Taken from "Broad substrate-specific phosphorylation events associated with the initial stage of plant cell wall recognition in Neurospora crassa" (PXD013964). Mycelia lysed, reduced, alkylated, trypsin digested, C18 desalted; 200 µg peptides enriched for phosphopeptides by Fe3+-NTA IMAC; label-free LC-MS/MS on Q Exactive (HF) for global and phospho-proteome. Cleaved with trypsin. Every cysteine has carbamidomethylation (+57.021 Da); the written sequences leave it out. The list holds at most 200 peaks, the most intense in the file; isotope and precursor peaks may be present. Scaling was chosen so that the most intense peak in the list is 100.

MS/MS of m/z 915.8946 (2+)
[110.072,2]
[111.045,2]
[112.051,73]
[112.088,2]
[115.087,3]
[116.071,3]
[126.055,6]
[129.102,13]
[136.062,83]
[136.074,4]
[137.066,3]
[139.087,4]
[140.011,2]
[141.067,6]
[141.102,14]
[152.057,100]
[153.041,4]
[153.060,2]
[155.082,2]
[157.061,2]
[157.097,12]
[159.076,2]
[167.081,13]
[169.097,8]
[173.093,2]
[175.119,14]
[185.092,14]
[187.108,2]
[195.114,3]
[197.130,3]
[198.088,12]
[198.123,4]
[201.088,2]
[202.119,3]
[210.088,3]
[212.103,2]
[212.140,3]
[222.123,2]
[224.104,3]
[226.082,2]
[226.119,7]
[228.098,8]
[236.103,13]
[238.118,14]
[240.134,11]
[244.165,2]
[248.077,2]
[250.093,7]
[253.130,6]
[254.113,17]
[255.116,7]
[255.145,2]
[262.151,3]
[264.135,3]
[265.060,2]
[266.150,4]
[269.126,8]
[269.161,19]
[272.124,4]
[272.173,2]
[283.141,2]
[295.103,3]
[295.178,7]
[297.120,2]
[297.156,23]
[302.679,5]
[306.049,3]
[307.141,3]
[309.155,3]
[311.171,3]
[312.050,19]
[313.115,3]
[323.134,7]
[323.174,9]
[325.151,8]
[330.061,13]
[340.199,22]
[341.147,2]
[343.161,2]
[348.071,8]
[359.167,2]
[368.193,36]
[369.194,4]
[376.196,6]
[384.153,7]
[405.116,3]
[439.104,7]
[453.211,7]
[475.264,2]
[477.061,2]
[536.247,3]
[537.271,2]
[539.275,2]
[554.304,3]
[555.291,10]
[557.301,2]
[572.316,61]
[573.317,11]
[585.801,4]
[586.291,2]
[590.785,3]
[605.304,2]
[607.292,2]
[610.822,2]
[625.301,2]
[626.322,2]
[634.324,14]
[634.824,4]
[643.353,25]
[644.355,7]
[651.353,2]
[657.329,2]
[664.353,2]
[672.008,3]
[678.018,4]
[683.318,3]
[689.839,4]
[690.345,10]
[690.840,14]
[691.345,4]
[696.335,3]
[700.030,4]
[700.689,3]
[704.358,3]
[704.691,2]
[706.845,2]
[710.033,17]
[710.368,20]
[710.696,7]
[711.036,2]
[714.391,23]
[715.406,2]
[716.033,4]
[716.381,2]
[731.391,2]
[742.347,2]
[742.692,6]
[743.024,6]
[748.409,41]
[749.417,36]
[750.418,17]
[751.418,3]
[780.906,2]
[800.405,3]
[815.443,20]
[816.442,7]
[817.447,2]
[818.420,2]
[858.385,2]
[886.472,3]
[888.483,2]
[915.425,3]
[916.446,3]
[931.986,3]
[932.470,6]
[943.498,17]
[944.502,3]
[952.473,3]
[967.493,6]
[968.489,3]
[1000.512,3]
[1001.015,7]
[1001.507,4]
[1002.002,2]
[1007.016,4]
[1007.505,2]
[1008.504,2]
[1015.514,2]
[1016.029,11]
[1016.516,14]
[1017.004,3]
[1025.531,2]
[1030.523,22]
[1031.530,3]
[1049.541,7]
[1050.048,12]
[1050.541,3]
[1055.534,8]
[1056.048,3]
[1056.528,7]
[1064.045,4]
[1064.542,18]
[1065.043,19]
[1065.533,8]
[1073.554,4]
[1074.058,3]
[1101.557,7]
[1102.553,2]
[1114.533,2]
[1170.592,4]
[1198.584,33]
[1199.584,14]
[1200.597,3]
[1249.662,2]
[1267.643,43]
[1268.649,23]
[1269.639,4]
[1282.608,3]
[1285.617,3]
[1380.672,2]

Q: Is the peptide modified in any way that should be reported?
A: Yes, namely phosphorylation on S3 and phosphorylation on S7.

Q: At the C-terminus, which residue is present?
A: The residue is arginine (R).

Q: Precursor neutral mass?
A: Taking the proton mass 1.00728 off the m/z and then multiplying by 2 gives 1829.775 Da.

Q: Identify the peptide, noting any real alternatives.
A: AGS[Phospho]VAPS[Phospho]ASGATAAPVNSR
Certainty: 99%
Competing matches: none in contention

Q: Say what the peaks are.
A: y5 572.316 | y14-H3PO4 1267.643 | b5-H3PO4 368.193 | y6 643.353 | y14-H3PO4 M+1 1268.649 | b4-H3PO4 297.156 | y7 714.391 | y11 1030.523 | y8 815.443 | y10 943.498 | y14-H3PO4++ 634.324 | y1 175.119 | b3-H3PO4 198.088 | y5 M+1 573.317 | AAP internal 240.134 | y5-NH3 555.291 | y12 1101.557 | y6 M+1 644.355 | y8 M+1 816.442 | y3 376.196 | y14-H3PO4++ M+1 634.824 | b5-H3PO4 M+1 369.194 | y13-H3PO4++ 585.801 | y13-H3PO4 1170.592 | y5-H2O 554.304 | y9 886.472 | y10 M+1 944.502 | y14++ 683.318 | y11 M+1 1031.530 | y2 262.151 | PVN internal 311.171 | y3-NH3 359.167 | y8 M+2 817.447 | immonium R-NH3 112.088 | y6-NH3 626.322 | y4 475.264 | y12 M+1 1102.553

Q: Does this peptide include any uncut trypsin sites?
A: Zero.

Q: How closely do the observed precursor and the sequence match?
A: With a calculated m/z of 915.8928, the error comes to +2.0 ppm.